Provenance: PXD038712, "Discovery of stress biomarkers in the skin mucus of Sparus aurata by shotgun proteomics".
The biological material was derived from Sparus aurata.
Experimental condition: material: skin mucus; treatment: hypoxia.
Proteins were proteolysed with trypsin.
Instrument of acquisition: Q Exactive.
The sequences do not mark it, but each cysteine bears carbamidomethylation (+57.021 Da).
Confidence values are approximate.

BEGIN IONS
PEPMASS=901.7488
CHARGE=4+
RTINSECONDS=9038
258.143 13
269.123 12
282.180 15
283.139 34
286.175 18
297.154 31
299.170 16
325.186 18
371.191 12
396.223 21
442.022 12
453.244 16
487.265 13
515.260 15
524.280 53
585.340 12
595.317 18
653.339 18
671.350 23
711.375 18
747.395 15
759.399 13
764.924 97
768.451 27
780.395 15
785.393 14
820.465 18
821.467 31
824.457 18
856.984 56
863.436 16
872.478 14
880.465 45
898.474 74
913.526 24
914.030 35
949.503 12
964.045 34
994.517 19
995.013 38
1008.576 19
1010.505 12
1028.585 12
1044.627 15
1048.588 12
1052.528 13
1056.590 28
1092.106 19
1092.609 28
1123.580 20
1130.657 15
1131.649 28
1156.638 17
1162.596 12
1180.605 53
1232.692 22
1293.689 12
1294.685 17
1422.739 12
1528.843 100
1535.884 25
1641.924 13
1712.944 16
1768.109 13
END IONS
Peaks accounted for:
282.180  internal ALP
283.139  internal PGAG
286.175  internal TIA
297.154  internal PAQ
299.170  internal GLQ
325.186  internal GGIP
371.191  internal DALA
396.223  internal PGAGL
487.265  a6
515.260  b6
524.280  internal PGAGLQ
653.339  b8-H2O
671.350  b8
764.924  y14++
785.393  b10
820.465  y7
821.467  y15++
856.984  y16++
880.465  b11-H2O
898.474  b11
913.526  y17++
914.030  y17++ M+1
949.503  y8
964.045  y18++
1056.590  y20++
1092.106  y21++
1092.609  y21++ M+1
1123.580  b14
1162.596  b15-H2O
1180.605  b15
1232.692  y11
1293.689  b16
1294.685  b16 M+1
1528.843  y14
1641.924  y15
Possible identities:
#1 GPGFGVGVGGIPGAGLQAGQTIALPAQGLIEFRDALAK (confidence 0.90)
Modified residues: none; Formula: C163H263N45O47; Mass error: +2.4 ppm; Share of listed intensity explained: 68%; Backbone bonds with an ion: 17 of 37; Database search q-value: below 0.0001; Residues the ladder does not order: G1-V6, G7-V8, P12-A14, G19-Q20, P25-Q27, G28-I30, F32-K38